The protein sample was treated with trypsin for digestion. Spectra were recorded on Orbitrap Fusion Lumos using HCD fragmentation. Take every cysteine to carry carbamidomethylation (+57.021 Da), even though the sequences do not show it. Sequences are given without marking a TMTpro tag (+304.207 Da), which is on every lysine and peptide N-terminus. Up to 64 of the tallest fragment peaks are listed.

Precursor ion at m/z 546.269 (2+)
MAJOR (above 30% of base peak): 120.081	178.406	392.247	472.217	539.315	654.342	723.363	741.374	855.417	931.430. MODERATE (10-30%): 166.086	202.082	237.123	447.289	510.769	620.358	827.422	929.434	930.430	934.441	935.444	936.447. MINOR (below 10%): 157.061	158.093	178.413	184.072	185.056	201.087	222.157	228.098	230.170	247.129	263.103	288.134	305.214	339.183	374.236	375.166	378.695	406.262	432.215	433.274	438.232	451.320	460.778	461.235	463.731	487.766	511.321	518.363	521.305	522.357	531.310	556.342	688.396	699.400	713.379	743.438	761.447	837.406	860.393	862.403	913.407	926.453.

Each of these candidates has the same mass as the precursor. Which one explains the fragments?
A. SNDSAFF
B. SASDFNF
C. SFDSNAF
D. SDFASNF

C (SFDSNAF).

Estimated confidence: almost certain, 99%
Marked peaks: 654.342 is b3, 120.081 is imm F, 741.374 is b4, 539.315 is b2, 723.363 is b4-H2O, 855.417 is b5, 392.247 is b1, 166.086 is y1, 827.422 is a5, 202.082 is int. SN, 237.123 is y2, 521.305 is b2-H2O, 713.379 is a4, 305.214 is cleaved tag, 837.406 is b5-H2O, 511.321 is a2, 263.103 is int. FD, 926.453 is b6, 184.072 is int. SN-H2O